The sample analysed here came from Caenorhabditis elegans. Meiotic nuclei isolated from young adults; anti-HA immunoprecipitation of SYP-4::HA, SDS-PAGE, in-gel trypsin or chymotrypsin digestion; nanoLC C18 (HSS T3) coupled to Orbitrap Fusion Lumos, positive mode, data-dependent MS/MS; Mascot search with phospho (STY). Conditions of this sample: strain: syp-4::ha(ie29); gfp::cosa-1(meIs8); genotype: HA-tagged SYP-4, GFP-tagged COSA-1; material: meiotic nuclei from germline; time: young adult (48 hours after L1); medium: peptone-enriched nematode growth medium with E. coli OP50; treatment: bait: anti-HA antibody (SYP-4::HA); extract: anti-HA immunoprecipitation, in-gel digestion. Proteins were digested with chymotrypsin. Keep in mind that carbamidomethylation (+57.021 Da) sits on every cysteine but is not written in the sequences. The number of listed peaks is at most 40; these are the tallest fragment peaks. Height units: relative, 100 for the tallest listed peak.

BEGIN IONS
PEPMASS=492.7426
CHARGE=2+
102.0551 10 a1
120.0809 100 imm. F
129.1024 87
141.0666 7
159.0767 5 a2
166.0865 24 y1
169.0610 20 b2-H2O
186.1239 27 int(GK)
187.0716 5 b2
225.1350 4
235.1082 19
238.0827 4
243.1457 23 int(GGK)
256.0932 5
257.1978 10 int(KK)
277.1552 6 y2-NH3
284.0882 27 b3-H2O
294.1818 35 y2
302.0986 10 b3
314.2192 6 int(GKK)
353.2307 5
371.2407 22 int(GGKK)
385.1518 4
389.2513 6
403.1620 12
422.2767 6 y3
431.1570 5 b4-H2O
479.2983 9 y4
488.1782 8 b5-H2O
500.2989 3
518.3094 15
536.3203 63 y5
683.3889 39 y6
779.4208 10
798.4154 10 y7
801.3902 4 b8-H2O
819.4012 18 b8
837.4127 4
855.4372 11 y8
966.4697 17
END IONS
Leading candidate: EGDFGGKKF (confidence 0.99)
Mods: none
Molecular formula: C45H65N11O14
Share of listed intensity explained: 72%
Bonds covered: 8 of 8
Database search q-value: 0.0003
Protein: Probable elongation factor 1-gamma (eef-1G, P54412)
Location: 383-391
Taxon: Caenorhabditis elegans
Measured neutral mass: 983.471 Da
Order not shown by the fragments: none